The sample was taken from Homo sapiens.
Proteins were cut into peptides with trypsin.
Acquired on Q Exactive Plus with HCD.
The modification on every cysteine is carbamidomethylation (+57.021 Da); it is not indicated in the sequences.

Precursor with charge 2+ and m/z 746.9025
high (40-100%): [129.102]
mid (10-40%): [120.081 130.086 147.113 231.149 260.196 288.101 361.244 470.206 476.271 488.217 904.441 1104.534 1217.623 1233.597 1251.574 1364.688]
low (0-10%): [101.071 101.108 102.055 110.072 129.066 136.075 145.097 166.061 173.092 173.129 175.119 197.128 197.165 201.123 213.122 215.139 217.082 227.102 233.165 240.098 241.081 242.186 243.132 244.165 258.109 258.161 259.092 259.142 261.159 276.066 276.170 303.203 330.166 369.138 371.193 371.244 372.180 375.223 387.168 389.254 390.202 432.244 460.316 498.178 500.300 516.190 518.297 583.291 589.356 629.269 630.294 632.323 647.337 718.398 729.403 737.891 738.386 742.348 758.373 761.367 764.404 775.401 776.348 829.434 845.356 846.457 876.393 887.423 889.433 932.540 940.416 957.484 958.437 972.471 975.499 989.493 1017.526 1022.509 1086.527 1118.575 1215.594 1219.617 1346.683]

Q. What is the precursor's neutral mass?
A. The value is 1491.790 Da, the product of (m/z − 1.00728) and 2.

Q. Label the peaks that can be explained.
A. 101.07 = immonium Q, 101.11 = a1, 102.06 = immonium E, 120.08 = immonium F, 129.10 = y1-H2O, 130.09 = y1-NH3, 147.11 = y1, 197.13 = IT-H2O internal, 215.14 = IT internal, 217.08 = TD internal, 233.17 = FL-CO internal, 240.10 = EQ-H2O internal, 241.08 = EE-H2O internal, 242.19 = y2-H2O, 243.13 = LE internal, 258.11 = EQ internal, 258.16 = b2-H2O, 259.09 = EE internal, 259.14 = b2-NH3, 260.20 = y2, 261.16 = FL internal, 276.17 = b2, 330.17 = ITD internal, 371.19 = QEI internal, 371.24 = b3-H2O, 375.22 = y3, 389.25 = b3, 390.20 = FLE internal, 476.27 = y4, 516.19 = EEQE internal, 518.30 = b4, 589.36 = y5, 647.34 = b5, 718.40 = y6, 737.89 = precursor-H2O²⁺, 738.39 = precursor-NH3²⁺, 758.37 = b6-NH3, 775.40 = b6, 829.43 = y7-NH3, 846.46 = y7, 904.44 = b7, 957.48 = y8-H2O, 975.50 = y8, 1017.53 = b8, 1086.53 = y9-H2O, 1104.53 = y9, 1118.58 = b9, 1215.59 = b10-H2O, 1217.62 = y10, 1233.60 = b10, 1346.68 = b11, 1364.69 = y11

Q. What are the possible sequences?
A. {"KFLEEQEITDLK": 0.90}

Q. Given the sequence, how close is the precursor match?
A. Using the theoretical m/z of 746.8983, one obtains an error of +5.6 ppm.

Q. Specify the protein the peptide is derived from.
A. 6-phosphofructo-2-kinase/fructose-2,6-bisphosphatase 2 (PFKFB2, O60825), residues 287 to 298.